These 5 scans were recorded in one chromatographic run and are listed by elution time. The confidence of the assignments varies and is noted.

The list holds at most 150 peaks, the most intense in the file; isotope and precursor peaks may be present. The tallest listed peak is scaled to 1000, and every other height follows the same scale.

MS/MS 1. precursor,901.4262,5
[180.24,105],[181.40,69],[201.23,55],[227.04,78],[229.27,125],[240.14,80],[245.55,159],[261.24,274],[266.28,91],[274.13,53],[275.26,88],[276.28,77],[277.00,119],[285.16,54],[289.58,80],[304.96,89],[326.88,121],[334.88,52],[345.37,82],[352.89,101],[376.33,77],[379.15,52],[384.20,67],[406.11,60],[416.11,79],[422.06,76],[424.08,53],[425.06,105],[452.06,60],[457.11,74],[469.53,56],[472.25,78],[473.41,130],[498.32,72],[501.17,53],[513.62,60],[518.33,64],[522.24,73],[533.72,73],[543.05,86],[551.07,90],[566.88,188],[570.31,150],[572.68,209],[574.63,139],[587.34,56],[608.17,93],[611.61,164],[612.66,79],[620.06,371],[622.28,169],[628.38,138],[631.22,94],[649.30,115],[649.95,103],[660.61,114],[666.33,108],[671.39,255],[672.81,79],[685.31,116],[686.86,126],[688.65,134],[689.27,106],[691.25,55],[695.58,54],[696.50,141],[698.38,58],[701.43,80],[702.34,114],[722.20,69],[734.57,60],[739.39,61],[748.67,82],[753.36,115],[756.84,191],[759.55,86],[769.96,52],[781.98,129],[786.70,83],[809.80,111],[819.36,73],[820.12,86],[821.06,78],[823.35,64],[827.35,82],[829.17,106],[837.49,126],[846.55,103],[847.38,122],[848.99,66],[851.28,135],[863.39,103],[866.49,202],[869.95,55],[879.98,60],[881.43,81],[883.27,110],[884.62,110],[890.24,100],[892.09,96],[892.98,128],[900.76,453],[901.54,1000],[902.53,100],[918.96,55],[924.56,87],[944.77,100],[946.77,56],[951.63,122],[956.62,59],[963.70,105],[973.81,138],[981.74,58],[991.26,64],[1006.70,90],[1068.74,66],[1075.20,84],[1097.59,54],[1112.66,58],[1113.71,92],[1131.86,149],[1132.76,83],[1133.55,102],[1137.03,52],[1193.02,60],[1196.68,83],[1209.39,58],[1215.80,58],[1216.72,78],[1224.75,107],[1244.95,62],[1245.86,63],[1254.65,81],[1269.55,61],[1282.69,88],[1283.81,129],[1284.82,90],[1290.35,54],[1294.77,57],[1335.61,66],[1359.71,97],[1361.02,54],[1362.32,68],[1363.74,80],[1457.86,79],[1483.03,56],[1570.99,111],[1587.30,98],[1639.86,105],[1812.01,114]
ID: not identified

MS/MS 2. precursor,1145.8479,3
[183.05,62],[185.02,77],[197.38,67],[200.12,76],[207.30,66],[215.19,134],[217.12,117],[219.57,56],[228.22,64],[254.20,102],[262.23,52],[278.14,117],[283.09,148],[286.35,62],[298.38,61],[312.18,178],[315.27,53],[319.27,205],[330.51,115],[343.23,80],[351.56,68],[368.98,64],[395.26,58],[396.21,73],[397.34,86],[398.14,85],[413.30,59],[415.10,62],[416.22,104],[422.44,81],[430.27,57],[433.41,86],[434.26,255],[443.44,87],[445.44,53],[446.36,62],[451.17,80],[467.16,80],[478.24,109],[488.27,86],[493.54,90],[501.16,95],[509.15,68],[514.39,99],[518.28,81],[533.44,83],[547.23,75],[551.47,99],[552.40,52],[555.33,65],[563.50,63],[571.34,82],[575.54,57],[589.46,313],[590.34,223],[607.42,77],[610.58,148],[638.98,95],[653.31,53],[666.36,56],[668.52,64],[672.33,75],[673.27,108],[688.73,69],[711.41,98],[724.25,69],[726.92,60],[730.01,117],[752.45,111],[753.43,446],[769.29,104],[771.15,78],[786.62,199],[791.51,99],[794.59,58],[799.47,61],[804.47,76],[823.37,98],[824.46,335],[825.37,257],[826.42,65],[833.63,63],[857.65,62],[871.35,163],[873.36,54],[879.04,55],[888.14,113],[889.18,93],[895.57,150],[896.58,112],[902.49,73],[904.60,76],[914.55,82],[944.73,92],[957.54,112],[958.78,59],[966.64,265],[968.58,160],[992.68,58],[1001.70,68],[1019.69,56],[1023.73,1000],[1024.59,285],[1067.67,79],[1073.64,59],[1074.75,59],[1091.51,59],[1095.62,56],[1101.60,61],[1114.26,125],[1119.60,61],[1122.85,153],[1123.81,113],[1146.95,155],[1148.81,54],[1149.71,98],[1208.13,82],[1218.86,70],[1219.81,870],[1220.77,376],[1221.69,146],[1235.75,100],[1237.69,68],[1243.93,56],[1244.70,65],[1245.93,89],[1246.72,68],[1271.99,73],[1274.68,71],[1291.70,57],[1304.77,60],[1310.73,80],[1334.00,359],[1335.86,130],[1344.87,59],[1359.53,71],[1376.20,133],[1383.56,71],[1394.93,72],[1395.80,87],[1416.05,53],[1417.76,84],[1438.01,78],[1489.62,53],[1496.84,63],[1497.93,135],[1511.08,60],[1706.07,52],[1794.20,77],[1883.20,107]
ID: LSELNNDAQYNLNDTSM[+15.9949]YNPVGAAAYGVN[+0.9840]GDK, 95%
Mods: oxidation on M17 and deamidation on N29
Theoretical neutral mass: 3434.5209 Da
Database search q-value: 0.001
Fragment ions: {"262.23": "y2", "319.27": "y3", "330.51": "b3", "434.26": "y4", "443.44": "b4", "533.44": "y5", "610.58": "y13 2+", "753.43": "y7", "786.62": "b7", "824.46": "y8", "857.65": "b8", "888.14": "b16-H2O 2+", "895.57": "y9", "966.64": "y10", "968.58": "b9-NH3", "1023.73": "y11", "1024.59": "y11 13C", "1122.85": "y12", "1123.81": "y12 13C", "1219.81": "y13", "1220.77": "y13 13C", "1235.75": "b22 2+", "1244.70": "b11-H2O", "1334.00": "y14", "1383.56": "y26 2+", "1496.84": "y15", "1706.07": "b15"}

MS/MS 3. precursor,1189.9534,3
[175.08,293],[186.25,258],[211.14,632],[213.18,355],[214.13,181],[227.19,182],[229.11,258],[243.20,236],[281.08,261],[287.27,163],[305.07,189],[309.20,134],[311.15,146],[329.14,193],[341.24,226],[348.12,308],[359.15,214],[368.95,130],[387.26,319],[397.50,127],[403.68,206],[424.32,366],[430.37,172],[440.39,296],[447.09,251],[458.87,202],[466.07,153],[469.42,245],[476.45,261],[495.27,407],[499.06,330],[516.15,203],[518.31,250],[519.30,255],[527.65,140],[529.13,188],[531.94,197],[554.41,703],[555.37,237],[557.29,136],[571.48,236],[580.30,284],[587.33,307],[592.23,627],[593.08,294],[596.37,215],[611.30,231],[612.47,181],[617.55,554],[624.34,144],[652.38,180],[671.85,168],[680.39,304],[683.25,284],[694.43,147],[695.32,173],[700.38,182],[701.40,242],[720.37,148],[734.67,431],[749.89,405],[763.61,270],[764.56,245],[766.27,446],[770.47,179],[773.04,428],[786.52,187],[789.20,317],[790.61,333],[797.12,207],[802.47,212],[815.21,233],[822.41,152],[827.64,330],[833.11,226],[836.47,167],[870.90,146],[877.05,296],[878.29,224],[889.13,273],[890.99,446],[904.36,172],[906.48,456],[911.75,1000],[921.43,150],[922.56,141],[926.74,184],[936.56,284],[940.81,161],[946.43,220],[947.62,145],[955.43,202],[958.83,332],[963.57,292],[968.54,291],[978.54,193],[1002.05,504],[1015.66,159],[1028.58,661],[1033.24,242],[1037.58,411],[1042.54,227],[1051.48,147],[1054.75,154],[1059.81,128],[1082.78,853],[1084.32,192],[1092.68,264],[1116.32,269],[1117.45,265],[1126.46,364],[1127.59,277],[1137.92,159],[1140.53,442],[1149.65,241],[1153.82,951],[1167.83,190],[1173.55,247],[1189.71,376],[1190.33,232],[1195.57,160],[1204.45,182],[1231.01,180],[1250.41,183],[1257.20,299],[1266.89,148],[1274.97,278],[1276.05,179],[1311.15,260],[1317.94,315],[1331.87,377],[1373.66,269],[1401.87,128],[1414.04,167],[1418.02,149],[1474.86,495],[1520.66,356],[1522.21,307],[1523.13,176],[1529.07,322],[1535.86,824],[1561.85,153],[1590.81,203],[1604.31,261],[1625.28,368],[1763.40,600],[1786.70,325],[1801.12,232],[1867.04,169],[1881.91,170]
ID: not identified

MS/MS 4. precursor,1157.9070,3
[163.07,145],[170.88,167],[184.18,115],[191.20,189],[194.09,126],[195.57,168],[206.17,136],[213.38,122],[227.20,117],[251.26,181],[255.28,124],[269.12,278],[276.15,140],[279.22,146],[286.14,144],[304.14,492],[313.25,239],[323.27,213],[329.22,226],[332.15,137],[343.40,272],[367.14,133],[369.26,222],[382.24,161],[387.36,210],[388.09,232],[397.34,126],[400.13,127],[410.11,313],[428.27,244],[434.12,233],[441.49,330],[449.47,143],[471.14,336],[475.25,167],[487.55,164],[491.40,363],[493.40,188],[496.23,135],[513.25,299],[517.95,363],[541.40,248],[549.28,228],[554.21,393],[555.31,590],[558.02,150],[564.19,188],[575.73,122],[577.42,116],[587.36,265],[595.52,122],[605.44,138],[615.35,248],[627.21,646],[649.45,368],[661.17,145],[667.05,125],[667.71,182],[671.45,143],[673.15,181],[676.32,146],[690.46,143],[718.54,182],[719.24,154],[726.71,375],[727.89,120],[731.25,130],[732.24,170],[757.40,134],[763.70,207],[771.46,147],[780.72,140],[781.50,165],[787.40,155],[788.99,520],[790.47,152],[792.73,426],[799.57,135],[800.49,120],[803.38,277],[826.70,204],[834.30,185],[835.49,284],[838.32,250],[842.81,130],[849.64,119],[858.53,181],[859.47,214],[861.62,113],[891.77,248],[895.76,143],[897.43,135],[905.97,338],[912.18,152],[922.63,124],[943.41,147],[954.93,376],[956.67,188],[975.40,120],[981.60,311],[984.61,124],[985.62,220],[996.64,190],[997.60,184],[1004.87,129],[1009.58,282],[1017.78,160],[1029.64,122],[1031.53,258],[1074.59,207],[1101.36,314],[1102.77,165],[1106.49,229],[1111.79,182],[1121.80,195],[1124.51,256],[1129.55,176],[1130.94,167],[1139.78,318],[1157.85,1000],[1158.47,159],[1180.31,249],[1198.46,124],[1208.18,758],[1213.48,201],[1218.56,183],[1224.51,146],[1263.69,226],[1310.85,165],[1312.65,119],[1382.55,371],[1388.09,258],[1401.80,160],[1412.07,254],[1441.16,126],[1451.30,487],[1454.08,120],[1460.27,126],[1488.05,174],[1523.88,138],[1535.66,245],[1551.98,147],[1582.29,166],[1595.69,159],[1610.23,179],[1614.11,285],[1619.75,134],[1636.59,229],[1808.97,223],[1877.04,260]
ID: no peptide assigned

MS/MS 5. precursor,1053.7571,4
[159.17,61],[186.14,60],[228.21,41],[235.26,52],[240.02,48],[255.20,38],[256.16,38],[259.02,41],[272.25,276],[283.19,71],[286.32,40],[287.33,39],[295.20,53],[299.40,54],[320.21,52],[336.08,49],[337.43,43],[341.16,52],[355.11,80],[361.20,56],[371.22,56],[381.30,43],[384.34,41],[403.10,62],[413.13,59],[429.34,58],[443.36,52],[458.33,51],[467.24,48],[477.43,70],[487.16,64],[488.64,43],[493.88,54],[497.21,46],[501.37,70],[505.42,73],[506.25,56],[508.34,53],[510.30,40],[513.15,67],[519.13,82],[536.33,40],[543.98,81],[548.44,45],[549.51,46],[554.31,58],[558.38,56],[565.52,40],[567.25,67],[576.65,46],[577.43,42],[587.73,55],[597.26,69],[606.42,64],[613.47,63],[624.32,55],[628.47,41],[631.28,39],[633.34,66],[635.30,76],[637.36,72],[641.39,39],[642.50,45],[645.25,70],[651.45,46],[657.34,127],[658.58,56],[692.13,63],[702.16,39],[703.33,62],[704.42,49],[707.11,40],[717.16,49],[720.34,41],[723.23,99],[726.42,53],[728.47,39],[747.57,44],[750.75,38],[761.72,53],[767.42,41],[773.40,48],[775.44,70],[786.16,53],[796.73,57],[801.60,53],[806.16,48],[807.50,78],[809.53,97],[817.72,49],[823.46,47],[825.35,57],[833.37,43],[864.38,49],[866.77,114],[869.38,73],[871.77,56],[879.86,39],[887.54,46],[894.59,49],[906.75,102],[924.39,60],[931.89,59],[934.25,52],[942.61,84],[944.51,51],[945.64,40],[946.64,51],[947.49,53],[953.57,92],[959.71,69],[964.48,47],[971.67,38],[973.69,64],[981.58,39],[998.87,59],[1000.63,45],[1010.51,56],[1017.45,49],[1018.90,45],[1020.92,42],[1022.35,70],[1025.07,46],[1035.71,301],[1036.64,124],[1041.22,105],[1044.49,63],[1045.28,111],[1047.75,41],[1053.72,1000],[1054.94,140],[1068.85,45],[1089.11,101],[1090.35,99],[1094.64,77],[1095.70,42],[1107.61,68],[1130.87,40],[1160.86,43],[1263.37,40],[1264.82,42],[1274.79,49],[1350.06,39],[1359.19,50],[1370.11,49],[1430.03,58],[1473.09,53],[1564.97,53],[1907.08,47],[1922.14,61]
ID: unidentified

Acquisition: Digestion was done with trypsin. The spectra were recorded with HCD fragmentation. Low-resolution MS/MS; allow 0.5 m/z on fragment masses.